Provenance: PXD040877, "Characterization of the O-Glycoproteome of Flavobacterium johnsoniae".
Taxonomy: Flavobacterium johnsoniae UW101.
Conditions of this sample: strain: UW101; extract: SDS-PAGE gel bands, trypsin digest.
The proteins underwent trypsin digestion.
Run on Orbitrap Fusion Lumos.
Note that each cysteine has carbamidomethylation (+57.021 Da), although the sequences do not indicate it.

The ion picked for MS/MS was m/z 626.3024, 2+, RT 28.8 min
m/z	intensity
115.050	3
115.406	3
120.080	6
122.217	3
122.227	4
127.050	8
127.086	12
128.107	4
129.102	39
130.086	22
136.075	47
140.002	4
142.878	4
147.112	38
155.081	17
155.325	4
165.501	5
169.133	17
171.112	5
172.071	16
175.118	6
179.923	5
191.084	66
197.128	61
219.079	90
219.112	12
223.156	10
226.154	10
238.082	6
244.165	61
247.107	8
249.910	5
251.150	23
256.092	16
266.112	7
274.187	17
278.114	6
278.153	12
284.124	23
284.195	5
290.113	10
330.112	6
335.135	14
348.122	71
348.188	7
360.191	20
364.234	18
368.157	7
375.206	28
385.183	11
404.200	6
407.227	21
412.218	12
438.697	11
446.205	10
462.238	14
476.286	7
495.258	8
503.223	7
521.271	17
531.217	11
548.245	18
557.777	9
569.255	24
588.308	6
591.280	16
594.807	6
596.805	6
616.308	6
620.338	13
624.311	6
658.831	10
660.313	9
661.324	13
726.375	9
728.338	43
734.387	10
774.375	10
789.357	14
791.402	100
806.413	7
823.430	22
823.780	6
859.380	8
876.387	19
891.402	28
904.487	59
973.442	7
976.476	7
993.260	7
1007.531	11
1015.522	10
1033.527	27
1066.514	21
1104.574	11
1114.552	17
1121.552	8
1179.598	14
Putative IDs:
* M(ox)AEIGNVNYPK (high, 99%)
PTMs: oxidation on M1 | Molecular formula: C54H86N14O18S | Precursor mass error: -5.0 ppm | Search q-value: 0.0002 | Source protein: Esterase (Fjoh_0827, A5FLR2) | Protein's organism: Flavobacterium johnsoniae | Order not shown by the fragments: none
Assigned peaks: y(1)-H2O 129.102 | y(1)-NH3 130.086 | imm(Y) 136.075 | y(1) 147.112 | b(2)-CH4SO 155.081 | int(IG) 171.112 | a(2) 191.084 | b(2) 219.079 | y(2)-H2O 226.154 | y(2) 244.165 | int(NY) 278.114 | b(3)-CH4SO 284.124 | b(3)-H2O 330.112 | b(3) 348.122 | int(GNVN) 385.183 | y(3) 407.227 | y(4) 521.271 | y(5) 620.338 | y(6) 734.387 | y(7)-NH3 774.375 | y(7) 791.402 | y(8) 904.487 | y(9)-H2O 1015.522 | y(9) 1033.527 | y(10) 1104.574
Looks chimeric with: GNYILHIGGEPSYKNSK (3+, m/z 626.32): b(2) 172.071 | b(3) 335.135 | y(3) 348.188 | y(6) 726.375 | y(7) 823.430 | y(10) 1066.514 | y(11) 1179.598